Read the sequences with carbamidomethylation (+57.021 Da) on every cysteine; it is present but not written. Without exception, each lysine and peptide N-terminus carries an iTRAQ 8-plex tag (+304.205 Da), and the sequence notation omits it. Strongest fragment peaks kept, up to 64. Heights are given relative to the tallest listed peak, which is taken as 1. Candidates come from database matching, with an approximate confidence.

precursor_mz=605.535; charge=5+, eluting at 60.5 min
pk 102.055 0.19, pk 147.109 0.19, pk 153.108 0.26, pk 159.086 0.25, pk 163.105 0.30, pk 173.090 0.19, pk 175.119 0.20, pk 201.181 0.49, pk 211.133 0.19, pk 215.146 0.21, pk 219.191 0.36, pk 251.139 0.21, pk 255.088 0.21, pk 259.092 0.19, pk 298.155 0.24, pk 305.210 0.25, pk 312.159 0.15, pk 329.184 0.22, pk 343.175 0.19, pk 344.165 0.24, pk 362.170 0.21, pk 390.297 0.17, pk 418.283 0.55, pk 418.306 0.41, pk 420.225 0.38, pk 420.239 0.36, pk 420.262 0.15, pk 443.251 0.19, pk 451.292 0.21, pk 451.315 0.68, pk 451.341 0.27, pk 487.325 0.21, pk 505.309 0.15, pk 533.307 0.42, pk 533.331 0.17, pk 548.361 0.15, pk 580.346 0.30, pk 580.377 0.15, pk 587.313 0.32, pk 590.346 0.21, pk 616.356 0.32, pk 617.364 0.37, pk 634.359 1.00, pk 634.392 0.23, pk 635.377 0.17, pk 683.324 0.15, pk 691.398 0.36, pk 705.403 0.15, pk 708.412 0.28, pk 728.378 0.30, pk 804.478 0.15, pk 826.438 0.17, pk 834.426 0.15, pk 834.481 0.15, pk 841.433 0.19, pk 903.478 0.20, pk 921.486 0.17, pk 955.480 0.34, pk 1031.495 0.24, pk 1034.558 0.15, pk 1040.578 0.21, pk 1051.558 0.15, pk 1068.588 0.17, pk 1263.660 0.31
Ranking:
1. LSEAESLLEIVRDDLNLTQEK | 0.90
PTMs: only the fixed ones
Monoisotopic mass: 3022.6648 Da
Share of listed intensity explained: 14%
Residues the ladder does not order: L1-A4, E5-L7, L8-N16, L17-T18, Q19-E20
Interpreted peaks:
102.055	imm. E
305.210	tag ion
390.297	a(1)+
451.315	y(1)+
616.356	b(3)-H2O+
705.403	b(4)+
708.412	y(3)+
1034.558	b(7)+
1051.558	b(16)++

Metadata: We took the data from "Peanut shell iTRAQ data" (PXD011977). The sample derives from Arachis hypogaea. Sample details: run type: fraction series; material: shell; extract: high-pH reversed-phase peptide fraction; itraq channels: mixed treatment conditions. Protease: trypsin. Run on TripleTOF 5600.